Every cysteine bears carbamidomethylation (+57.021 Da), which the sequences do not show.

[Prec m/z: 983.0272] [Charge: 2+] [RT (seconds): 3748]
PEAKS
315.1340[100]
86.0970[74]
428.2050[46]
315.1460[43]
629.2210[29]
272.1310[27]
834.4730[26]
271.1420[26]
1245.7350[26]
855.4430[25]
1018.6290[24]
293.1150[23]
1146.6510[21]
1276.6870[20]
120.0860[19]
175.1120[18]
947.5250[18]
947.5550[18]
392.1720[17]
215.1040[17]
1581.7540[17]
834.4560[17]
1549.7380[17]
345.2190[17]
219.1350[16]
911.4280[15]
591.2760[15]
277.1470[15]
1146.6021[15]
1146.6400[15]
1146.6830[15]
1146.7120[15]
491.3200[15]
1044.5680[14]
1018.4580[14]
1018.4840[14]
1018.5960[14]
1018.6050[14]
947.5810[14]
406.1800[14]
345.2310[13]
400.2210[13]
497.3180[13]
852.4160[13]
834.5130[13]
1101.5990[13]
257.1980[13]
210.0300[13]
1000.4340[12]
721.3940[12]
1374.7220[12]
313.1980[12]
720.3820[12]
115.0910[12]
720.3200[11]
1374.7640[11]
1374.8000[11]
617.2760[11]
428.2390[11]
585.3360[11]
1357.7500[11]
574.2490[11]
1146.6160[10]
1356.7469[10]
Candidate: [+43.0058]-GVDIYEVQAILTQFVAR - 0.85; else none of these - 0.15
Mods: carbamylation on the N-terminus; Chemical formula: C89H141N23O27; Calculated monoisotopic mass: 1964.0367 Da; Share of listed intensity explained: 32%; Bonds covered: 9 of 16; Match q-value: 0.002; Precursor neutral mass: 1964.040 Da
Annotated peaks: y3 at 345.2190, y6 at 721.3940, y7 at 834.4730, y8 at 947.5550, y9 at 1018.6050, y10 at 1146.6510, y11 at 1245.7350, y12 at 1374.7640, b3 at 315.1340, b5 at 591.2760, b6 at 720.3200, b9 at 1018.4840, y12-H2O at 1356.7469, y12-NH3 at 1357.7500, imm. L/I at 86.0970

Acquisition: The sample material stems from Streptomyces globisporus. The sample: material: mycelium; setting: rhizosphere isolate of wild medicinal plants; medium: ISP-4 broth; time: 3 days growth; extract: intracellular proteins, tryptic digest. Proteins were subjected to digestion with trypsin. Instrument for these spectra: TripleTOF 5600.